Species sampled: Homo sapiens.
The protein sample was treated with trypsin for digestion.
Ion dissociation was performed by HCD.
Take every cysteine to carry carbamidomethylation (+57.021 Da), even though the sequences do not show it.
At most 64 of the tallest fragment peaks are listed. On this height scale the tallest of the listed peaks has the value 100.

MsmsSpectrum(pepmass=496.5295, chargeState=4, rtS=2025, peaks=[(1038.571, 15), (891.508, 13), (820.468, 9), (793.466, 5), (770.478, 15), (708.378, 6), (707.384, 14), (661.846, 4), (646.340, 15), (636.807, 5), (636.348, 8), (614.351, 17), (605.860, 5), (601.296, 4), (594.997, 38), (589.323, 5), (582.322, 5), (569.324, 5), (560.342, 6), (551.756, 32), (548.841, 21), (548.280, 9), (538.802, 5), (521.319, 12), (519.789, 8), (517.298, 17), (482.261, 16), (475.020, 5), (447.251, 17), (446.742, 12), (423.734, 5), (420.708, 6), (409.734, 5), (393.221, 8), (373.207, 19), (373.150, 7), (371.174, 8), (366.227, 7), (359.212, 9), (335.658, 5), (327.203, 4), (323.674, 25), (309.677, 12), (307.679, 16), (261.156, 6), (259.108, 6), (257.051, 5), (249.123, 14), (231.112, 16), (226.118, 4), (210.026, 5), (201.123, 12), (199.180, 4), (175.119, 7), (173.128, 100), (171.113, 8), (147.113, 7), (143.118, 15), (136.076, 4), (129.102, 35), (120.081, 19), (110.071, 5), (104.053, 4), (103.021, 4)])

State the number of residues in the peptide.
18 amino acid residues.

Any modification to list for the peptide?
No modifications to list.

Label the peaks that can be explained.
175.119: y(1) +R, 393.221: y(3) +AF, 521.319: y(4) +K, 636.348: y(5) +D, 707.384: y(6) +A, 820.468: y(7) +I, 891.508: y(8) +A, 1038.571: y(9) +F, 519.789: y(9)^2+, 569.324: y(10)^2+ +V, 594.997: y(16)^3+, 201.123: b(2) +SL, 423.734: b(8)^2+, 582.322: b(11)^2+ +VFA, 173.128: a(2), 110.071: imm(H), 120.081: imm(F)

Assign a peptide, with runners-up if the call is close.
SLGTRPPHVFAIADKAFR
Chance of being right: 0.99
Alternatives: none

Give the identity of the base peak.
mz=173.128; ion=a(2); description=the first 2 residues (SL), charge 1+, minus CO

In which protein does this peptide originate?
Unconventional myosin-VI (MYO6, Q9UM54), residues 119 to 136.